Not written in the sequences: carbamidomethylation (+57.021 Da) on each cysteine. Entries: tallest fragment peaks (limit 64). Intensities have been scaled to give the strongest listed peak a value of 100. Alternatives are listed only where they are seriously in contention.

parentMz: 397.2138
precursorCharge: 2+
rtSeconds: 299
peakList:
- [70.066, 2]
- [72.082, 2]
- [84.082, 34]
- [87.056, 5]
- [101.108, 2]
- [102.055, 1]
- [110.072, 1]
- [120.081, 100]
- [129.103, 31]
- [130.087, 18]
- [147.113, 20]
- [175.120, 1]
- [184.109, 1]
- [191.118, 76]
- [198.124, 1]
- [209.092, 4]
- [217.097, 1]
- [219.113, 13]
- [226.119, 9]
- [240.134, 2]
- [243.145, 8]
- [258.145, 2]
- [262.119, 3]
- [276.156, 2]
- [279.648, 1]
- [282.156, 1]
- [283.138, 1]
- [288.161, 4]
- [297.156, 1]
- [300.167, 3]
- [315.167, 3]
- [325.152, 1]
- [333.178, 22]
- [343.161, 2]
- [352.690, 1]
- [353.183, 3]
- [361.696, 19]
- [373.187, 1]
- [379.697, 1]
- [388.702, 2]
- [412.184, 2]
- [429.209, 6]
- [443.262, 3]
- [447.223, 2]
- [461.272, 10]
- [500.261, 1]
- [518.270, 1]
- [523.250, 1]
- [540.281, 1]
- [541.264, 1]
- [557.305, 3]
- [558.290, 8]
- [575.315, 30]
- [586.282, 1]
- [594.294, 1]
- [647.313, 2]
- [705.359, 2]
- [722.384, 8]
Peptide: AFNKGEK [high, 99%]
Bonds covered: 6 of 6
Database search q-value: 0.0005
From protein: Integrin beta-1 (Itgb1, P09055)
Protein positions: 651-657
Organism: Mus musculus
Neutral mass: 792.413 Da
Order not shown by the fragments: none
Peak assignments:
y(1) 147.113
y(2) 276.156
y(3) 333.178
y(4) 461.272
y(5) 575.315
y(5)++ 288.161
y(6) 722.384
y(6)++ 361.696
b(2) 219.113
b(5) 518.270
b(6) 647.313
y(1)-H2O 129.103
y(1)-NH3 130.087
y(2)-H2O 258.145
y(3)-H2O 315.167
y(4)-H2O 443.262
y(5)-H2O 557.305
y(5)-NH3 558.290
y(5)-NH3++ 279.648
y(6)-NH3 705.359
y(6)-H2O++ 352.690
y(6)-NH3++ 353.183
b(5)-H2O 500.261
a(2) 191.118
parent-NH3++ 388.702
int NK 243.145
int FN 262.119
int NKG 300.167
int NKGE 429.209
immonium K-NH3 84.082
immonium N 87.056
immonium K 101.108
immonium E 102.055
immonium F 120.081

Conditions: This one is from Mus musculus. Recorded for this sample: strain: GAN-KP gastric cancer cells; material: extracellular vesicles from conditioned medium. Proteins were cut into peptides with trypsin. The mass spectrometer used for acquisition was Q Exactive.